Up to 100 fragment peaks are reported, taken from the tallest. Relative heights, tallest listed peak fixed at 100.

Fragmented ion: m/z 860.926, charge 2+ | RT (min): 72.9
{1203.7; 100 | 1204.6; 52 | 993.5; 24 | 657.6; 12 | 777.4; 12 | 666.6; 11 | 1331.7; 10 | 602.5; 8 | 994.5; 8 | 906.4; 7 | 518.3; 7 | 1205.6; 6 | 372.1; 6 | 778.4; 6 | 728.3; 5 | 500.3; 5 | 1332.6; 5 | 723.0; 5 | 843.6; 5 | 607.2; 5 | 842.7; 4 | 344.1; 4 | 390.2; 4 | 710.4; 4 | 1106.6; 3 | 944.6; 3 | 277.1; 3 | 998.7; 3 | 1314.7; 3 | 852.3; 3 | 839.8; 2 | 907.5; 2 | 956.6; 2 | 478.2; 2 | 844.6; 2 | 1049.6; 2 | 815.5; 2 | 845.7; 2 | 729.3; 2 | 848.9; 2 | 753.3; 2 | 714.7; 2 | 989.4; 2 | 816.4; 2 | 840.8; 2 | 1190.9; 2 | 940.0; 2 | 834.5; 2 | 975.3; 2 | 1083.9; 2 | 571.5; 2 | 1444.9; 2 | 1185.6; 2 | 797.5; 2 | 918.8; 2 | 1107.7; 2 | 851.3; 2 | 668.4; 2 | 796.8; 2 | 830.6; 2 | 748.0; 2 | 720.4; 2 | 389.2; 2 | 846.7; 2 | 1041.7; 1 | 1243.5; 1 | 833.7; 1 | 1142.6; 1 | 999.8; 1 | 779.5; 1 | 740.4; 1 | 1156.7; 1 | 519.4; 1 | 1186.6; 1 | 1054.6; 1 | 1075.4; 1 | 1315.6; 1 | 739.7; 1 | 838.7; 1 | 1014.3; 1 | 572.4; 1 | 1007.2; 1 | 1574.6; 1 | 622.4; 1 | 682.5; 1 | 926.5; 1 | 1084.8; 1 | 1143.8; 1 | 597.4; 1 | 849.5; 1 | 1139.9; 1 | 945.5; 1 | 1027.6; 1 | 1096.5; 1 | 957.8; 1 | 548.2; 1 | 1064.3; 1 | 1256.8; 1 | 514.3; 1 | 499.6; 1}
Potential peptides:
* EFIQPISEGIEEAMK [0.99]
Modified residues: none
Calculated mass: 1719.8389 Da
Matched intensity: 73%
Bonds covered: 9 of 14
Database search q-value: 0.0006
Protein's organism: Butyrivibrio fibrisolvens
Measured neutral mass: 1719.837 Da
Order not fixed by the main ion series: E1-F2, G9-I10, E12-K15
Peak labels: b2 (277.1), b3-H2O (372.1), b3 (390.2), y4 (478.2), b4-H2O (500.3), b4 (518.3), b4 iso1 (519.4), y11++ (602.5), y5 (607.2), y12-H2O++ (657.6), y12++ (666.6), b6-H2O (710.4), y13++ (723.0), b6 (728.3), b6 iso1 (729.3), y7 (777.4), y7 iso1 (778.4), b7 (815.5), y8 (906.4), y8 iso1 (907.5), b8 (944.6), b8 iso1 (945.5), y9 (993.5), y9 iso1 (994.5), y10 (1106.6), y10 iso1 (1107.7), y11 (1203.7), y11 iso1 (1204.6), y12-NH3 (1314.7), y12-NH3 iso1 (1315.6), y12 (1331.7), y12 iso1 (1332.6)

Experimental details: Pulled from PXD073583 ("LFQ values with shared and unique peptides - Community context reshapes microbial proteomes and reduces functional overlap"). Protein digestion was performed with trypsin. Fragmentation | CID. The fragment scans are low resolution (about ±0.5 m/z).